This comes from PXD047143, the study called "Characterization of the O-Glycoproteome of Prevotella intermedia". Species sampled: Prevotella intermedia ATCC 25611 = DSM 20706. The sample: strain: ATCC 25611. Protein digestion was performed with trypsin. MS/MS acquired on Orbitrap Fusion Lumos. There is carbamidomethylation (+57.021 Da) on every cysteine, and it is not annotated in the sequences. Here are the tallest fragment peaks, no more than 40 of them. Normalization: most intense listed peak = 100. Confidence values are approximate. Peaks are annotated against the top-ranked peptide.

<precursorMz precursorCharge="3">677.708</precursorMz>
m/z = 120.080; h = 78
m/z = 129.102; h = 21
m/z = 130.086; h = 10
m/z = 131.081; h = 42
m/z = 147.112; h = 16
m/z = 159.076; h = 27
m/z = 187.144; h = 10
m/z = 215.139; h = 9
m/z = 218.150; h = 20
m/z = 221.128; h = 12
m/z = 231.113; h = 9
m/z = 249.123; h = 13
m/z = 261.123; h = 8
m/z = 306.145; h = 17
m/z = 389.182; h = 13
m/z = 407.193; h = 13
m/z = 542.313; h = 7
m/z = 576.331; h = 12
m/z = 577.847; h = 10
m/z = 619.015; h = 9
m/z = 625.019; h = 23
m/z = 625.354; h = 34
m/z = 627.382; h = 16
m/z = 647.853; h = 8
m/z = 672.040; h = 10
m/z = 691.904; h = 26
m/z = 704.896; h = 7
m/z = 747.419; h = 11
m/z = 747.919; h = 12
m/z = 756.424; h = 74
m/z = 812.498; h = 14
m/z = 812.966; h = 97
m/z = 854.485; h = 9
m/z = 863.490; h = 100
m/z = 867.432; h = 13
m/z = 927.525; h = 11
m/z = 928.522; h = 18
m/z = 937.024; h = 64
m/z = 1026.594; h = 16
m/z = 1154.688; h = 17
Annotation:
- y1 +K, 147.112
- y2 +A, 218.150
- y7, 812.498
- y8 +D, 927.525
- y9 +V, 1026.594
- y10 +K, 1154.688
- y10^2, 577.847
- y11^2 +V, 627.382
- y12^2 +E, 691.904
- y13^2 +E, 756.424
- y14^2 +L, 812.966
- y15^2 +T, 863.490
- y16^2 +F, 937.024
- y16^3, 625.019
- b2 +SA, 159.076
- b3 +F, 306.145
- b4 +T, 407.193
- y1-H2O, 129.102
- y1-NH3, 130.086
- y5-NH3, 542.313
- y13-H2O^2, 747.419
- y15-H2O^2, 854.485
- b4-H2O, 389.182
- a2, 131.081
- precursor-NH3^3, 672.040
- internal TL-CO, 187.144
- internal TL, 215.139
- internal FT-CO, 221.128
- internal FT-H2O, 231.113
- internal FT, 249.123
- imm(F), 120.080
- y16^3 M+1, 625.354
- y13-H2O^2 M+1, 747.919
Proposed sequence: SAFTLEEVKVDRPEVIAK
Reliability: 0.99
Not ruled out: -
Modifications: none
Cleavages seen: 12 of 17
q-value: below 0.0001